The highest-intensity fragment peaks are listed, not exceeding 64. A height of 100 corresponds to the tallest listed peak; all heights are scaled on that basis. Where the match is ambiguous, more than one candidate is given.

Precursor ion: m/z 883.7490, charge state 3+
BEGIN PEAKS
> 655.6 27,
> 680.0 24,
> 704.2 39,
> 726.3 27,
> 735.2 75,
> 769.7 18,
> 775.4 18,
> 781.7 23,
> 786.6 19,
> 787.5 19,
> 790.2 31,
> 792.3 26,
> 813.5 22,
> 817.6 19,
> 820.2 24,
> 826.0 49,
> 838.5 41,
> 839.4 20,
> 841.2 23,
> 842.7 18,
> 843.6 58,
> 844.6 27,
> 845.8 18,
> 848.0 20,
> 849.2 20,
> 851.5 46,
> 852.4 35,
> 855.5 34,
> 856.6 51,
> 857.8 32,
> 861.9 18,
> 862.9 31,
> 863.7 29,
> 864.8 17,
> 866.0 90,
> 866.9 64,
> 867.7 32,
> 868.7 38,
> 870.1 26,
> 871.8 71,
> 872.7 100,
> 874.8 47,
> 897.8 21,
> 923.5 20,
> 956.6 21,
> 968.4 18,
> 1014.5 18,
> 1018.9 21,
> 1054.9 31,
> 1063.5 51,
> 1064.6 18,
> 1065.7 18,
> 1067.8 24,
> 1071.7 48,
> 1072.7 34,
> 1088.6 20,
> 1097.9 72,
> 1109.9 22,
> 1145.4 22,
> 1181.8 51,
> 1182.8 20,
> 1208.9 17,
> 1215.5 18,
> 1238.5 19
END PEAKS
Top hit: TAVHVFGGSPNNPNGEDLGNFYSAGK, probability 90%
Modified residues: none
Elemental formula: C116H169N33O39
Monoisotopic mass: 2648.2255 Da
Precursor mass error: -0.1 ppm
Share of listed intensity explained: 30%
Precursor neutral mass: 2648.225 Da
Peak identities: {"655.6": "b6", "735.2": "y14++", "769.7": "b8", "786.6": "y7", "790.2": "b16++", "792.3": "y15++", "843.6": "y8", "844.6": "y8 iso1", "849.2": "y16++", "856.6": "b9", "897.8": "y17++", "956.6": "y9", "1063.5": "b21++", "1067.8": "b11", "1071.7": "y10", "1072.7": "y10 iso1", "1181.8": "b12", "1182.8": "b12 iso1"}

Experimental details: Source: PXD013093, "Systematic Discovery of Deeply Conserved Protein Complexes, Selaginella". Origin (species): Selaginella moellendorffii. Sample details: run type: fraction series; material: green tissue; extract: native protein extract, size exclusion chromatography; fraction: SEC fraction 06. The peptides result from digestion with trypsin. Instrument used: Orbitrap Fusion Lumos. Fragment masses are of low resolution, good to about 0.5 m/z.